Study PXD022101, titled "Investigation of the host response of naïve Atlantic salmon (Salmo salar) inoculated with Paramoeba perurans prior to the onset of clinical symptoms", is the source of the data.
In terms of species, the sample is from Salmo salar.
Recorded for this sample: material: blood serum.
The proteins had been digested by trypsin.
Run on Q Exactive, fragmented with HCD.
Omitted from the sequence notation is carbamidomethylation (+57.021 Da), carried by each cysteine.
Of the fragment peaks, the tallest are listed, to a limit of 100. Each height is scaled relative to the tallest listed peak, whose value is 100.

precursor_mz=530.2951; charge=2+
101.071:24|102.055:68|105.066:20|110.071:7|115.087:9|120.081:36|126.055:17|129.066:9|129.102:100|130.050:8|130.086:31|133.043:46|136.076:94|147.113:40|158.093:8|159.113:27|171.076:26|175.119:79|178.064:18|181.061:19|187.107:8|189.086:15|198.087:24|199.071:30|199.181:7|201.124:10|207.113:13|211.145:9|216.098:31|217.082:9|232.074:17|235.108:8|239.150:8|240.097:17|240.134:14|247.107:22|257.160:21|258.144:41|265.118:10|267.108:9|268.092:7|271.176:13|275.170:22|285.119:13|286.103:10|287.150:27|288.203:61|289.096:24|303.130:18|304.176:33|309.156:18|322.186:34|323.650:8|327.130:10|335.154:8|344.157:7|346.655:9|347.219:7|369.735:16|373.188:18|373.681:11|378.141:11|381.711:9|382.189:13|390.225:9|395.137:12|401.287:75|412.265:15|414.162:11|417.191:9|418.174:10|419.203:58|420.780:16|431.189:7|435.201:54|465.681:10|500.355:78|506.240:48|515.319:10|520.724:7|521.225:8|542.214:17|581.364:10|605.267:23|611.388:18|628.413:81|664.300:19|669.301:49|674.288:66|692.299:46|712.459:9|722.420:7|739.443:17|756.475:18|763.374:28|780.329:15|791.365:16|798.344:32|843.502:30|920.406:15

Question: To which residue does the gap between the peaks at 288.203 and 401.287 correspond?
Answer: The separation is 113.084, consistent with leucine or isoleucine (L/I) at residue mass 113.084.

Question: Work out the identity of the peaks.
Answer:
  175.119 y1 +R
  288.203 y2 +L
  401.287 y3 +I
  500.355 y4 +V
  628.413 y5 +Q
  756.475 y6 +Q
  843.502 y7 +S
  217.082 b2 +ES
  158.093 y1-NH3
  271.176 y2-NH3
  611.388 y5-NH3
  739.443 y6-NH3
  199.071 b2-H2O
  286.103 b3-H2O
  414.162 b4-H2O
  542.214 b5-H2O
  102.055 a1
  189.086 a2
  285.119 internal SSQ-H2O
  303.130 internal SSQ
  344.157 internal SQQ
  431.189 internal SSQQ
  101.071 immonium Q

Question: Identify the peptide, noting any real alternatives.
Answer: ESSQQVILR (confidence 0.99)

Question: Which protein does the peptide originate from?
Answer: Albumin 1 (alb1, P21848), residues 360 to 368; number of other genes with the same peptide: 2.

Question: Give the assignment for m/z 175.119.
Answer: The peak at m/z 175.119 is the ion y1, which here means the last residue (R), charge 1+.

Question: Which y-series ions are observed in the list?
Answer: y1, y2, y3, y4, y5, y6 and y7.